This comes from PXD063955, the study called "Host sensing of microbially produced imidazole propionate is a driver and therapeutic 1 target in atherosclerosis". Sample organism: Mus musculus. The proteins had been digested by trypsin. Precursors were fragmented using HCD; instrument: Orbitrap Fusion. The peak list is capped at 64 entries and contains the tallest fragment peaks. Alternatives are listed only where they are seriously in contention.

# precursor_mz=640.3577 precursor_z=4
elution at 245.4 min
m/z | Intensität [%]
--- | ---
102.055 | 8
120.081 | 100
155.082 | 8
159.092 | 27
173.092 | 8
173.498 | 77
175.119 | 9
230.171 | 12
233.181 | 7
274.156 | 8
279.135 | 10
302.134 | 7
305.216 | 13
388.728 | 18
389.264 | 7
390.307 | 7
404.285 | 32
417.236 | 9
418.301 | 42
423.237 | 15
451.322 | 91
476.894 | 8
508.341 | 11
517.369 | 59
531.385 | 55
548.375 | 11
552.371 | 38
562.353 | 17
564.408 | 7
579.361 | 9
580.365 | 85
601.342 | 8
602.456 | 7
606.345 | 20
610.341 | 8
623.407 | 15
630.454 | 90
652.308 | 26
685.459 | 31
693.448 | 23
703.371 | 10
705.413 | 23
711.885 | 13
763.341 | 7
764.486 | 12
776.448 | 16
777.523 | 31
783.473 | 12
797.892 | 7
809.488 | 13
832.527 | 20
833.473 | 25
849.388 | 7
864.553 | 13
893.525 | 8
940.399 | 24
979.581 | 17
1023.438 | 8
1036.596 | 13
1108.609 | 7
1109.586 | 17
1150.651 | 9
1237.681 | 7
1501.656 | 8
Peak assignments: 451.322: y1; 580.365: y2; 693.448: y3; 764.486: y4; 893.525: y5; 404.285: b1; 517.369: b2; 630.454: b3; 777.523: b4; 864.553: b5; 979.581: b6; 1036.596: b7; 1150.651: b8; 1237.681: b9; 562.353: y2-H2O; 602.456: a3; 155.082: AT-H2O internal; 173.092: AT internal; 302.134: TAE internal; 102.055: imm E; 120.081: imm F; 305.216: whole tag
Rank 1: (tmtpro)-VLLFSDGNSQGATAEAIEK(tmtpro) - 0.99
Mods: a TMTpro tag on the N-terminus and a TMTpro tag on K19
Elemental formula: C100[13C]14H186N24[15N]4O37
Calculated mass: 2557.3885 Da
Bonds covered: 14 of 18
Organism: Mus musculus
Order taken from the database: Q10-A14